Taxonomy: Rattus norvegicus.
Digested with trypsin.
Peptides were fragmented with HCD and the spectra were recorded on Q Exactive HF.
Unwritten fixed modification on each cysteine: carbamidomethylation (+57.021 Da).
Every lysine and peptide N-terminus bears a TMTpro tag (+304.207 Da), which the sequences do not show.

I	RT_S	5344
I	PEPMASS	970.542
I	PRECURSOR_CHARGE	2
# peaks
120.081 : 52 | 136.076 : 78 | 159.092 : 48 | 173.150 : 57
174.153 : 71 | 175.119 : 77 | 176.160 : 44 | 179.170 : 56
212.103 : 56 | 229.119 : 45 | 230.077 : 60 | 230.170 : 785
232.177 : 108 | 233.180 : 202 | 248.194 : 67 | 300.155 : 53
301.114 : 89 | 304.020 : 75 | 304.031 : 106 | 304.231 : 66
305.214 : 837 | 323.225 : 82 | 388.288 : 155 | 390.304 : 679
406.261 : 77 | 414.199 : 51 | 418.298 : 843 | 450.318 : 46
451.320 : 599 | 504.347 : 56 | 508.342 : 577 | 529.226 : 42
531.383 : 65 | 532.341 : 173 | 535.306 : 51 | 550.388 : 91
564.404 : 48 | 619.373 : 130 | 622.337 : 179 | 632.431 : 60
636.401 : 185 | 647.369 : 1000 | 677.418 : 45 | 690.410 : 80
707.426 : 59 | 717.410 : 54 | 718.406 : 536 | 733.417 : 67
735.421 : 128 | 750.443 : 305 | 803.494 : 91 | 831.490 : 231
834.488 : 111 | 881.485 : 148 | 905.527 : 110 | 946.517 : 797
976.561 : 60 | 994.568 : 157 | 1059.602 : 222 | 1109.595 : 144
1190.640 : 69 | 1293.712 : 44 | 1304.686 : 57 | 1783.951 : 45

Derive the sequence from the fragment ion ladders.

For the precursor at m/z 970.542 in charge state 2+, the neutral mass is 1939.069 Da.

Take water plus a proton (19.018) as the start and read the y series from the C-terminus:
y1 451.320: +432.302 = K(+304.21)
y2 508.342: +57.022 = G
y3 636.401: +128.059 = Q
y4 750.443: +114.042 = N
y5 881.485: +131.042 = M
y6 994.568: +113.083 = L/I
y7 1109.595: +115.027 = D
y9 1293.712: +184.117 = a gap (could be A + L/I, in either order)
Last y ion to MH+: 646.36 = an unassigned stretch

b ladder from the N-terminus, baseline proton = 1.007:
b1 418.298: +417.291 = L/I with the terminal +304.21
b2 532.341: +114.043 = N
b3 647.369: +115.028 = D
b4 718.406: +71.037 = A
b5 831.490: +113.084 = L/I
b6 946.517: +115.027 = D
b7 1059.602: +113.085 = L/I
b8 1190.640: +131.038 = M
b9 1304.686: +114.046 = N
Last b ion to MH+ minus water: 617.38 = an unassigned stretch

Matched to INDAIDLMNQGK, 1939.069 Da calc. The ladders do not distinguish L from I.

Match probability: 0.99
Peak identities:
451.32	y1
508.34	y2
636.40	y3
750.44	y4
881.49	y5
994.57	y6
1109.60	y7
1293.71	y9
418.30	b1
532.34	b2
647.37	b3
718.41	b4
831.49	b5
946.52	b6
1059.60	b7
1190.64	b8
1304.69	b9
733.42	y4-NH3
390.30	a1
504.35	a2
619.37	a3
690.41	a4
803.49	a5
229.12	internal ID
230.08	internal ND
300.16	internal DAI
301.11	internal NDA
414.20	internal NDAI
305.21	cleaved tag
Probably co-isolated: TESIVAATQWVK (2+), giving b2 535.31, y2 550.39, b3 622.34, b4 735.42, b5 834.49, b6 905.53, b7 976.56